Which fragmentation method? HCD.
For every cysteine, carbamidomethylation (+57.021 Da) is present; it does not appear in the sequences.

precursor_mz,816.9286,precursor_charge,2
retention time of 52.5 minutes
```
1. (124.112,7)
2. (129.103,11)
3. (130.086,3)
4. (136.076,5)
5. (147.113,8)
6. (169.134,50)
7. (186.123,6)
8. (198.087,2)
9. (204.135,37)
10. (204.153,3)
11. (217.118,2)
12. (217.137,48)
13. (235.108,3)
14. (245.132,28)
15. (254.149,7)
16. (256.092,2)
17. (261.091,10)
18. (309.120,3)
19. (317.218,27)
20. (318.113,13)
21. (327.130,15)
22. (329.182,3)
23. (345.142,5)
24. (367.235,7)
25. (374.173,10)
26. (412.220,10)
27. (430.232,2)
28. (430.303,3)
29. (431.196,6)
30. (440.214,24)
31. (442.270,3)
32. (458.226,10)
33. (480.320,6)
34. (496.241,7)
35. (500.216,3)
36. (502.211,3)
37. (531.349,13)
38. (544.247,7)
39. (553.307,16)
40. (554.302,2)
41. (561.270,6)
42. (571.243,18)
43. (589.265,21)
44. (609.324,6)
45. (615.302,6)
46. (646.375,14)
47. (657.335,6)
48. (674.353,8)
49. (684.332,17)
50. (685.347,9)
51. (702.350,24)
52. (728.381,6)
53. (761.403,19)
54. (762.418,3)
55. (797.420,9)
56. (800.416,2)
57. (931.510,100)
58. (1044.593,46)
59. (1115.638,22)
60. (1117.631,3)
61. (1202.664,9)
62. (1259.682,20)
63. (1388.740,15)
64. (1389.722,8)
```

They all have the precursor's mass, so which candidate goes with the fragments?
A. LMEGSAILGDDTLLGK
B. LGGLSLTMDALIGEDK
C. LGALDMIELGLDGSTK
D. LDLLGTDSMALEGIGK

It is A, LMEGSAILGDDTLLGK. The matched b and y ions number 17 for A, 2 for B, 1 for C and 5 for D.

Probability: 99%
Labelled peaks: 931.510 y9+ | 217.137 a2+ | 1044.593 y10+ | 204.135 y2+ | 245.132 b2+ | 317.218 y3+ | 702.350 b7+ | 1115.638 y11+ | 589.265 b6+ | 1259.682 y13+ | 761.403 y7+ | 684.332 b7-H2O+ | 646.375 y6+ | 531.349 y5+ | 318.113 int(MEG) | 129.103 y1-H2O+ | 261.091 int(ME) | 374.173 b3+ | 797.420 b8-H2O+ | 1202.664 y12+ | 674.353 a7+ | 147.113 y1+ | 431.196 b4+ | 561.270 a6+ | 186.123 y2-H2O+ | 345.142 int(EGSA) | 329.182 int(GSAI) | 500.216 b5-H2O+ | 430.303 y4+ | 130.086 y1-NH3+ | 800.416 y8-H2O+